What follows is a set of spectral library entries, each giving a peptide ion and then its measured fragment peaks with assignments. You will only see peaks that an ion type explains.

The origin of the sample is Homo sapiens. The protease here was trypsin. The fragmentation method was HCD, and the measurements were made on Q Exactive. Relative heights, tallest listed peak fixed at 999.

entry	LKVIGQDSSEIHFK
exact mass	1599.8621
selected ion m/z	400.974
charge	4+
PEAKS
101.071=143 "Imm-Q"
102.055=139 "Imm-E"
110.071=401 "Imm-H"
120.081=334 "Imm-F"
129.102=999 "y1-H2O"
130.086=167 "y1-NH3"
147.113=231 "y1"
242.186=244 "b2"
294.181=305 "y2"
313.259=149 "a3"
323.243=89 "b3-H2O"
328.180=81 "y5-H2O++"
341.254=248 "b3"
380.192=87 "internal EIH"
380.702=110 "y6++"
398.276=85 "internal KVIG"
424.218=106 "y7++"
431.239=362 "y3"
454.339=72 "b4"
467.226=82 "internal SEIH"
537.247=108 "y9-NH3++"
544.323=254 "y4"
673.365=183 "y5"
760.399=238 "y6"
847.431=68 "y7"
Probability correct: 0.99